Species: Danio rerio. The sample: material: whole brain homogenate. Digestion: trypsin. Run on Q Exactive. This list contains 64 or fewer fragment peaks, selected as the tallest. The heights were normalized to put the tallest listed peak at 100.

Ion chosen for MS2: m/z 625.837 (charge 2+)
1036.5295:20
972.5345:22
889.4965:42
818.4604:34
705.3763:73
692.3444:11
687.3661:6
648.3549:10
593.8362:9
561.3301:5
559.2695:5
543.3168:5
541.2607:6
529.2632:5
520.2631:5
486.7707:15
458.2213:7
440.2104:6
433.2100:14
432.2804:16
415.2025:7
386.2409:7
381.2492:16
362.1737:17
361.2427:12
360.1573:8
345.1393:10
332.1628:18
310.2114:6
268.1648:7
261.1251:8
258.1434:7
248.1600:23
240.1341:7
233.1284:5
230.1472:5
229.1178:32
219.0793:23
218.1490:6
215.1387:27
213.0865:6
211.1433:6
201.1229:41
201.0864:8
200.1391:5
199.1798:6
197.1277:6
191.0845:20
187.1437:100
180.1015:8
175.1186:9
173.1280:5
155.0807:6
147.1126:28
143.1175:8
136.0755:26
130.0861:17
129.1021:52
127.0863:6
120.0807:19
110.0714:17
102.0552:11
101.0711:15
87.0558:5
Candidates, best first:
- TLM(ox)ALGSEALTK [high, 99%]
Modifications: oxidation on M3 | Formula: C53H95N13O19S | Matched intensity: 66% | Bonds covered: 9 of 11 | Source protein: Transgelin-3 (tagln3a, A2BEV4) | Protein's organism: Danio rerio | Order not fixed by the main ion series: T1-L2, S7-E8
Annotated peaks:
147.1126: y1
248.1600: y2
361.2427: y3
432.2804: y4
648.3549: y6
705.3763: y7
818.4604: y8
889.4965: y9
1036.5295: y10
215.1387: b2
362.1737: b3
433.2100: b4
129.1021: y1-18
130.0861: y1-17
230.1472: y2-18
543.3168: y5-18
687.3661: y7-18
972.5345: y10-64
197.1277: b2-18
415.2025: b4-18
187.1437: a2
593.8362: parent-64^2
191.0845: int. M(ox)A-28
201.0864: int. EA
219.0793: int. M(ox)A
240.1341: int. LGS-18
258.1434: int. LGS
261.1251: int. LM(ox)
332.1628: int. LM(ox)A
345.1393: int. GSEA
102.0552: imm(E)